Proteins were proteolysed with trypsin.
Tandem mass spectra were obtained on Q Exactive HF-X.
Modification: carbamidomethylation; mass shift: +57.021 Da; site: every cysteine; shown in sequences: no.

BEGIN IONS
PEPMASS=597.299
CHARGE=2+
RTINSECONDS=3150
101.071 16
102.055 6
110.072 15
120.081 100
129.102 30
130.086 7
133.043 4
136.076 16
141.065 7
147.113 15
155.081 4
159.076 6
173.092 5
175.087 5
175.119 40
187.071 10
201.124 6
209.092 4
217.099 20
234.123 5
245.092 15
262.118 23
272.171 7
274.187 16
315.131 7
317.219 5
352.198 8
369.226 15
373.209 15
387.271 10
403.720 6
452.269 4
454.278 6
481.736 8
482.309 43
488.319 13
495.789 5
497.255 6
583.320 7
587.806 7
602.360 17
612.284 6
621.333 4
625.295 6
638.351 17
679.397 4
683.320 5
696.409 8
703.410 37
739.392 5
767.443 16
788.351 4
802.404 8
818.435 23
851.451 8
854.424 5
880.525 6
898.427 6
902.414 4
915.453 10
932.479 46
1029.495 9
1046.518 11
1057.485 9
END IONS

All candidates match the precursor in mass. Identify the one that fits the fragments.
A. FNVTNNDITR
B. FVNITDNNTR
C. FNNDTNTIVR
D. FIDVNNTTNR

C, namely FNNDTNTIVR. Matched fragment ions of the b and y series: 4 for A, 2 for B, 10 for C and 2 for D.

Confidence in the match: 0.99
Fragment assignments: imm F (120.081) | y(8) (932.479) | y(1) (175.119) | y(6) (703.410) | y(7) (818.435) | b(2) (262.118) | y(5) (602.360) | y(2) (274.187) | b(2)-NH3 (245.092) | y(4) (488.319) | y(9) (1046.518) | y(3) (387.271) | y(8)-NH3 (915.453) | y(9)-NH3 (1029.495) | a(2) (234.123)